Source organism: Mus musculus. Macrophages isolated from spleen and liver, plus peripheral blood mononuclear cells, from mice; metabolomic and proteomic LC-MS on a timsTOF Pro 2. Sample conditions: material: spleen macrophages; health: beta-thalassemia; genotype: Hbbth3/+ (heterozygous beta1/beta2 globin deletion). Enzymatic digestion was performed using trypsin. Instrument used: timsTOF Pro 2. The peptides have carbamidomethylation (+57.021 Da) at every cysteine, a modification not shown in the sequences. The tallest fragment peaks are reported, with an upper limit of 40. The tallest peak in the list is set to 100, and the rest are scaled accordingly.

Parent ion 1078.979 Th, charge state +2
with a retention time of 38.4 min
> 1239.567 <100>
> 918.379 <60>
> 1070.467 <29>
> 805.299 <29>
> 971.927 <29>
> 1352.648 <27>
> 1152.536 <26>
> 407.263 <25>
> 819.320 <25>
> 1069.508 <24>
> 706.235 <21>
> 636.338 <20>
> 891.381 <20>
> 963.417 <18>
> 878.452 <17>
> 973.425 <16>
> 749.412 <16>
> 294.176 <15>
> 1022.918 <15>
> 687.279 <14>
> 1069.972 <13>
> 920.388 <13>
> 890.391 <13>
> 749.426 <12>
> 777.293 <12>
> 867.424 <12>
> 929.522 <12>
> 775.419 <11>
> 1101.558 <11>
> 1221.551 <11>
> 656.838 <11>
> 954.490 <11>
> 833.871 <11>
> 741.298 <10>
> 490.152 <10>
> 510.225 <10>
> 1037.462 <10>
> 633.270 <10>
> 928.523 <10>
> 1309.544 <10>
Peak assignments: 294.176 y2+; 407.263 y3+; 636.338 y5+; 749.426 y6+; 878.452 y7+; 1152.536 y9+; 1239.567 y10+; 1352.648 y11+; 971.927 y17++; 805.299 b8+; 918.379 b9+; 1221.551 y10-H2O+; 963.417 y17-NH3++; 890.391 a9+; 1069.972 prec-H2O++; 1070.467 prec-NH3++
Sequence: VDTDGN(-nh3)GYISCNELNDLFK (prob. 65%)
Precursor neutral mass: 2155.943 Da